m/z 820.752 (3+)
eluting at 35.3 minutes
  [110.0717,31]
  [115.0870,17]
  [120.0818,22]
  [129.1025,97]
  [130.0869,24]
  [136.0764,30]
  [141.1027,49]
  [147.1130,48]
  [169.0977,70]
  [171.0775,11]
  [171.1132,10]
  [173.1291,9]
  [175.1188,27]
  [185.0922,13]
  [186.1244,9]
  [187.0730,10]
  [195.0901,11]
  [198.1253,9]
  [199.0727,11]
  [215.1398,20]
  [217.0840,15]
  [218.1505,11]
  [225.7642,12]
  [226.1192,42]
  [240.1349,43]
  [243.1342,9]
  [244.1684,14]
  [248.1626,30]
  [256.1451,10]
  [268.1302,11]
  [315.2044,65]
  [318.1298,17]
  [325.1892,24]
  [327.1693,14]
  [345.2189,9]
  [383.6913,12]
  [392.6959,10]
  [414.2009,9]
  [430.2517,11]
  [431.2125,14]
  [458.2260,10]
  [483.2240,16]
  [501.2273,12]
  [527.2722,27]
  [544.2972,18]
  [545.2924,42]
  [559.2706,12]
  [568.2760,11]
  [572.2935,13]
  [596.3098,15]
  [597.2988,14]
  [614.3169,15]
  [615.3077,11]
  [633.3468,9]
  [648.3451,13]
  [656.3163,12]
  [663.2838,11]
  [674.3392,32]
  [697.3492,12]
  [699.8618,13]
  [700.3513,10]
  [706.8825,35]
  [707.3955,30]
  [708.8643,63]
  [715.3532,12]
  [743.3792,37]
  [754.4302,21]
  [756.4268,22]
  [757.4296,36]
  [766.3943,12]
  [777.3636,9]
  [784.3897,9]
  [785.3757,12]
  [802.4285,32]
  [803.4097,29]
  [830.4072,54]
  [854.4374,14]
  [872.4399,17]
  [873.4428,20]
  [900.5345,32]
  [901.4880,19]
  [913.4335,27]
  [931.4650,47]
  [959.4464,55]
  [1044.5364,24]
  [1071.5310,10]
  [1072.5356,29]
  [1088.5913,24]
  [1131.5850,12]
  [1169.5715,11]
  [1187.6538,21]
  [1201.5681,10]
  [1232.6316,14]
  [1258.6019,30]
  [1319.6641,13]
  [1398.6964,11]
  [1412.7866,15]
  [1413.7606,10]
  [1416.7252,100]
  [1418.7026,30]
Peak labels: y_1-H2O at 129.1025 | y_1-NH3 at 130.0869 | a_2 at 141.1027 | y_1 at 147.1130 | b_2 at 169.0977 | b_3 at 240.1349 | y_2 at 248.1626 | int. TSE at 318.1298 | b_4 at 327.1693 | b_5 at 414.2009 | y_4-NH3 at 431.2125 | b_6-H2O at 483.2240 | b_6 at 501.2273 | y_5-H2O at 527.2722 | y_5 at 545.2924 | b_7-H2O at 596.3098 | b_7 at 614.3169 | y_6-H2O at 656.3163 | y_6 at 674.3392 | b_8-H2O at 697.3492 | y_13-H2O(2+) at 699.8618 | y_13-NH3(2+) at 700.3513 | y_13(2+) at 708.8643 | b_8 at 715.3532 | b_9-H2O at 784.3897 | y_7 at 802.4285 | y_16(2+) at 873.4428 | b_10-H2O at 913.4335 | y_8 at 931.4650 | b_11 at 1044.5364 | y_10 at 1131.5850 | y_11 at 1232.6316 | y_12 at 1319.6641 | b_15-H2O at 1398.6964 | y_13 at 1416.7252
Possible sequences: {"PAASSSITSEIPSTSLEKEPAETK": "50%", "PAASSSITSEIPSTSIEKEPAETK": "50%"}
Mass alone cannot separate the I and L versions.
Observed mass: 2459.234 Da

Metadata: Peptides were produced with trypsin as the protease. Acquired with HCD fragmentation.